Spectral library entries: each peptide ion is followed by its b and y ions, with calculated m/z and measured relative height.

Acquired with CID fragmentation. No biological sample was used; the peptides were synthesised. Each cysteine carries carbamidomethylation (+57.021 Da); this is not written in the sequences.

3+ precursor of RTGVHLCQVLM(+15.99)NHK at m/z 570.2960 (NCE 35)
    258.156 | 0.05 b2
    273.129 | 0.02 y4^2
    276.156 | 0.30 b5^2
    284.172 | 0.04 y2
    315.178 | 0.02 b3
    332.698 | 0.15 b6^2
    379.205 | 0.04 y6^2
    398.215 | 0.06 y3
    412.713 | 0.31 b7^2
    414.246 | 0.20 b4
    443.234 | 0.10 y7^2
    476.743 | 0.49 b8^2
    523.250 | 0.19 y8^2
    526.277 | 0.76 b9^2
    545.250 | 0.19 y4
    551.305 | 1.00 b5
    579.792 | 0.09 y9^2
    582.819 | 0.12 b10^2
    648.321 | 0.08 y10^2
    656.337 | 0.12 b11^2
    658.334 | 0.30 y5
    664.389 | 0.24 b6
    713.358 | 0.15 b12^2
    726.366 | 0.06 y12^2
    757.403 | 0.28 y6
    776.890 | 0.04 y13^2
    781.888 | 0.25 b13^2
    824.420 | 0.10 b7
    885.461 | 0.15 y7
    952.478 | 0.08 b8
    1045.492 | 0.11 y8
    1051.547 | 0.02 b9
    1158.576 | 0.01 y9
    1164.631 | 0.02 b10
    1425.709 | 0.01 b12

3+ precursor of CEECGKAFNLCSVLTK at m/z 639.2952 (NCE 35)
    181.126 | 0.01 y3^2
    248.160 | 0.06 y2
    274.176 | 0.01 y5^2
    290.081 | 0.14 b2
    354.191 | 0.05 y6^2
    361.245 | 0.05 y3
    382.639 | 0.01 b6^2
    410.733 | 0.09 y7^2
    418.157 | 0.02 b7^2
    419.123 | 0.12 b3
    460.313 | 0.06 y4
    467.755 | 0.04 y8^2
    491.691 | 0.04 b8^2
    541.289 | 0.06 y9^2
    547.345 | 0.25 y5
    548.713 | 0.10 b9^2
    579.154 | 0.07 b4
    605.255 | 0.16 b10^2
    636.175 | 0.01 b5
    669.366 | 0.25 y12^2
    685.270 | 0.03 b11^2
    707.376 | 0.48 y6
    728.786 | 0.02 b12^2
    749.381 | 0.44 y13^2
    764.270 | 0.04 b6
    778.321 | 0.04 b13^2
    813.903 | 1.00 y14^2
    820.460 | 0.23 y7
    835.307 | 0.07 b7
    878.424 | 0.04 y15^2
    885.386 | 0.06 b15^2
    934.503 | 0.16 y8
    982.376 | 0.06 b8
    1081.571 | 0.04 y9
    1096.419 | 0.02 b9
    1152.608 | 0.03 y10
    1209.503 | 0.01 b10
    1369.533 | 0.01 b11

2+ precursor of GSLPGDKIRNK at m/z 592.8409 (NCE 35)
    258.145 | 0.01 b3
    261.156 | 0.01 y2
    328.174 | 0.01 b7^2
    329.722 | 0.01 y5^2
    355.198 | 0.01 b4
    387.235 | 0.01 y6^2
    412.219 | 0.01 b5
    415.746 | 0.01 y7^2
    417.257 | 0.04 y3
    462.767 | 0.02 b9^2
    464.272 | 1.00 y8^2
    519.788 | 0.13 b10^2
    520.814 | 0.14 y9^2
    527.246 | 0.04 b6
    530.341 | 0.08 y4
    564.330 | 0.03 y10^2
    655.341 | 0.01 b7
    658.436 | 0.18 y5
    768.425 | 0.03 b8
    773.463 | 0.02 y6
    830.484 | 0.05 y7
    924.526 | 0.02 b9
    927.537 | 0.22 y8
    1038.569 | 0.01 b10
    1040.621 | 0.01 y9
    1127.653 | 0.01 y10

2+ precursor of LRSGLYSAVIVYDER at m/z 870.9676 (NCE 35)
    270.192 | 0.01 b2
    304.162 | 0.43 y2
    357.224 | 0.01 b3
    389.216 | 0.01 b7^2
    414.246 | 0.01 b4
    419.188 | 0.01 y3
    424.735 | 0.01 b8^2
    447.240 | 0.01 y7^2
    474.269 | 0.01 b9^2
    526.275 | 0.01 y9^2
    527.330 | 0.01 b5
    580.345 | 0.01 b11^2
    582.252 | 0.03 y4
    607.806 | 0.01 y10^2
    664.348 | 0.02 y11^2
    681.320 | 0.04 y5
    690.393 | 0.02 b6
    719.390 | 0.01 b13^2
    777.425 | 0.02 b7
    794.404 | 0.05 y6
    814.426 | 0.02 y14^2
    848.462 | 0.04 b8
    893.473 | 0.04 y7
    947.531 | 0.06 b9
    964.510 | 0.04 y8
    1051.542 | 0.08 y9
    1060.615 | 0.08 b10
    1159.683 | 0.08 b11
    1214.605 | 0.07 y10
    1322.747 | 0.03 b12
    1327.689 | 0.01 y11
    1384.711 | 0.03 y12
    1437.774 | 1.00 b13
    1471.743 | 0.08 y13
    1566.816 | 0.08 b14

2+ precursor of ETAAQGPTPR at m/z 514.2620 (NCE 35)
    175.119 | 0.02 y1
    231.098 | 0.03 b2
    272.172 | 0.27 y2
    302.135 | 0.02 b3
    328.180 | 0.05 y6^2
    363.698 | 0.05 y7^2
    373.172 | 0.06 b4
    373.219 | 0.06 y3
    399.217 | 0.05 y8^2
    449.741 | 0.01 y9^2
    470.272 | 0.23 y4
    501.230 | 0.10 b5
    527.294 | 1.00 y5
    558.252 | 0.04 b6
    655.305 | 0.26 b7
    655.352 | 0.26 y6
    726.389 | 0.06 y7
    756.352 | 0.03 b8
    797.426 | 0.09 y8
    853.405 | 0.01 b9
    898.474 | 0.01 y9

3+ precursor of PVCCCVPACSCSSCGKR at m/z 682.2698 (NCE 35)
    197.128 | 0.01 b2
    260.637 | 0.01 y4^2
    303.214 | 0.06 y2
    304.153 | 0.01 y5^2
    347.669 | 0.03 y6^2
    357.159 | 0.08 b3
    360.235 | 0.03 y3
    427.684 | 0.02 y7^2
    517.190 | 0.06 b4
    520.266 | 0.29 y4
    551.215 | 0.09 y9^2
    607.298 | 0.07 y5
    635.260 | 0.43 y11^2
    677.220 | 0.01 b5
    694.330 | 0.07 y6
    764.810 | 0.12 y13^2
    776.289 | 0.18 b6
    854.361 | 0.05 y7
    873.342 | 0.02 b7
    924.840 | 1.00 y15^2
    935.845 | 0.02 b16^2
    941.393 | 0.06 y8
    944.379 | 0.04 b8
    974.375 | 0.08 y16^2
    1101.423 | 0.03 y9
    1104.409 | 0.02 b9
    1172.461 | 0.03 y10
    1191.441 | 0.01 b10
    1269.513 | 0.07 y11
    1685.567 | 0.01 b14